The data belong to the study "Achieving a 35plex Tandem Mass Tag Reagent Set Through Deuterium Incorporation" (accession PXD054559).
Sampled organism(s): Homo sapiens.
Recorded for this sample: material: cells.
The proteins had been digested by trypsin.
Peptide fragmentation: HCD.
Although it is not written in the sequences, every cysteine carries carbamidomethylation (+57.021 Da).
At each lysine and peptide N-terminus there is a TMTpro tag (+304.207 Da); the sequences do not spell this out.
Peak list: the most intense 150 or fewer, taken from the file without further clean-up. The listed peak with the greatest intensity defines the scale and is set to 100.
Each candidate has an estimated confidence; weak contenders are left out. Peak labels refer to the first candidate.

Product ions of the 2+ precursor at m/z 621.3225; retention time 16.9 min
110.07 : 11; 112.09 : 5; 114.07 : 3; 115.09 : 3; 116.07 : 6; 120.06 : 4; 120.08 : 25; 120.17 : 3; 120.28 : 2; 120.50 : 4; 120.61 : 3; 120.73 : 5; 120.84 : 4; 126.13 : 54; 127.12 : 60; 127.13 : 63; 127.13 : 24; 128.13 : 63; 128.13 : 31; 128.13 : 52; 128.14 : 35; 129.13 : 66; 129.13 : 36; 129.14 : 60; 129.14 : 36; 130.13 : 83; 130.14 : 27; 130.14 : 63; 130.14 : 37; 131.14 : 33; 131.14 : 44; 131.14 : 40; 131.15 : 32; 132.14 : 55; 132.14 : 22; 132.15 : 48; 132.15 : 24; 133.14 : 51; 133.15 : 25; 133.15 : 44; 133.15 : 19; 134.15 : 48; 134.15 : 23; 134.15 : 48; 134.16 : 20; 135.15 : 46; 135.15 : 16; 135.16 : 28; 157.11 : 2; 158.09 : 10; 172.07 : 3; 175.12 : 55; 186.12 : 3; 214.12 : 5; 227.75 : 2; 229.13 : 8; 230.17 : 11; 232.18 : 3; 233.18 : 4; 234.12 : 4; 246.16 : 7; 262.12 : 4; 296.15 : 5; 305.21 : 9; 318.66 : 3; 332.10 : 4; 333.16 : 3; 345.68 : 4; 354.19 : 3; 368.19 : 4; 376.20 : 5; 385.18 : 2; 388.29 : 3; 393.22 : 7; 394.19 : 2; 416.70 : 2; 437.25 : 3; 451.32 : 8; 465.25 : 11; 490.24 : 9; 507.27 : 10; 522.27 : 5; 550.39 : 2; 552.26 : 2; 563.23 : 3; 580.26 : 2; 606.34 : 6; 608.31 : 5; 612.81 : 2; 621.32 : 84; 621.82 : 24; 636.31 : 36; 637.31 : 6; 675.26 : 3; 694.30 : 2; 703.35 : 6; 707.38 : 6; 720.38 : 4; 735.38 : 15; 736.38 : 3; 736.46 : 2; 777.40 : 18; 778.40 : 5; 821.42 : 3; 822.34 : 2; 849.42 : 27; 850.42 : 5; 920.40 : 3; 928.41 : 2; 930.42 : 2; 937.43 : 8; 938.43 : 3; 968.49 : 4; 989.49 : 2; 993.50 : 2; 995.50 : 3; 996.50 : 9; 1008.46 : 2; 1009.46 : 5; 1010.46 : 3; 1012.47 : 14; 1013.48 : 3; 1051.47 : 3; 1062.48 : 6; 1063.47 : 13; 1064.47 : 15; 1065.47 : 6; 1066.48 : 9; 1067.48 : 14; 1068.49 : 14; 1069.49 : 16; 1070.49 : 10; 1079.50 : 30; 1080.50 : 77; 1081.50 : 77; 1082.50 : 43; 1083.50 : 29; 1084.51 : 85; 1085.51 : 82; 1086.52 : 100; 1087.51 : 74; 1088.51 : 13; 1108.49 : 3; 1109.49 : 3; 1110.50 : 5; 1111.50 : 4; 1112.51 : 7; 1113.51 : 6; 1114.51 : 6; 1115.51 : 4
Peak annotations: 175.12 [y1], 246.16 [y2], 393.22 [y3], 507.27 [y4], 606.34 [y5], 720.38 [y6], 777.40 [y7], 465.25 [b1], 522.27 [b2], 636.31 [b3], 735.38 [b4], 849.42 [b5], 996.50 [b6], 157.11 [y1-18], 158.09 [y1-17], 229.13 [y2-17], 376.20 [y3-17], 490.24 [y4-17], 703.35 [y6-17], 437.25 [a1], 608.31 [a3], 707.38 [a4], 821.42 [a5], 968.49 [a6], 612.81 [precursor-17(2+)], 621.32 [precursor(2+)], 333.16 [internal NFA], 385.18 [internal GNVN], 112.09 [imm R-17], 120.08 [imm F], 305.21 [cleaved tag], 126.13 [reporter], 127.12 [reporter], 127.13 [reporter], 127.13 [reporter], 128.13 [reporter], 128.13 [reporter], 128.13 [reporter], 128.14 [reporter], 129.13 [reporter], 129.13 [reporter], 129.14 [reporter], 129.14 [reporter], 130.13 [reporter], 130.14 [reporter], 130.14 [reporter], 130.14 [reporter], 131.14 [reporter], 131.14 [reporter], 131.14 [reporter], 131.15 [reporter], 132.14 [reporter], 132.14 [reporter], 132.15 [reporter], 132.15 [reporter], 133.14 [reporter], 133.15 [reporter], 133.15 [reporter], 133.15 [reporter], 134.15 [reporter], 134.15 [reporter], 134.15 [reporter], 134.16 [reporter], 135.15 [reporter], 135.15 [reporter], 135.16 [reporter], 621.82 [precursor(2+) M+1], 637.31 [b3 M+1], 736.38 [b4 M+1], 778.40 [y7 M+1], 850.42 [b5 M+1]
Candidate: CGNVNFAR
How sure: very strong, 99%
Alternatives: n/a
Modifications: only the fixed ones | Formula: C46[13C]7H85N15[15N]2O15S | Backbone bonds with an ion: 7 of 7 | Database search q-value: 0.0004 | Precursor neutral mass: 1240.630 Da